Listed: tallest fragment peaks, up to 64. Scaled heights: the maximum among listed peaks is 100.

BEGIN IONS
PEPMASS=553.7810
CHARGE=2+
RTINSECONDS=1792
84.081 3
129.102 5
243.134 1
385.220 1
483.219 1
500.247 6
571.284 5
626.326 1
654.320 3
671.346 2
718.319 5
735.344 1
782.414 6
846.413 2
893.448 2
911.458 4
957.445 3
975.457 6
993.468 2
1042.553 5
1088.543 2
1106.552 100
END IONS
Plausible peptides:
1) RIDDAM(ox)KEL, 95%
Molecular formula: C45H79N13O17S
Matched intensity: 89%
Bond coverage: 6 of 8
From protein: High affinity cGMP-specific 3',5'-cyclic phosphodiesterase 9A (PDE9A, O76083)
Taxon: Homo sapiens
Residues the ladder does not order: R1-D3
Peak annotations: imm. K-NH3 84.081, y2-H2O 243.134, b3 385.220, b4-NH3 483.219, b4 500.247, b5 571.284, b6-CH4SO 654.320, b6 718.319, b7-CH4SO 782.414, b7 846.413, b8-CH4SO 911.458, b8-H2O 957.445, b8 975.457, parent 1106.552

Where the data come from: Sample organism: Homo sapiens. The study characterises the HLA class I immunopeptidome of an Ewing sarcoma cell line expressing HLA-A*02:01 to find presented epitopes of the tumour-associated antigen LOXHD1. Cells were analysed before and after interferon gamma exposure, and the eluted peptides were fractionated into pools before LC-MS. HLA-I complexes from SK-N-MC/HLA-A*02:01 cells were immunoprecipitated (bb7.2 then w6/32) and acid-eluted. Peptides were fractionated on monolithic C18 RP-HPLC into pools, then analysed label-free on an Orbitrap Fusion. Conditions of this sample: run type: fraction series; strain: SK-N-MC expressing HLA-A*02:01; material: cells; health: Ewing sarcoma; treatment: untreated; extract: HLA class I peptides (bb7.2 immunoprecipitation); fraction: 8. Take into account that no protease digestion was applied to these peptides. The mass spectrometer used for acquisition was Orbitrap Fusion.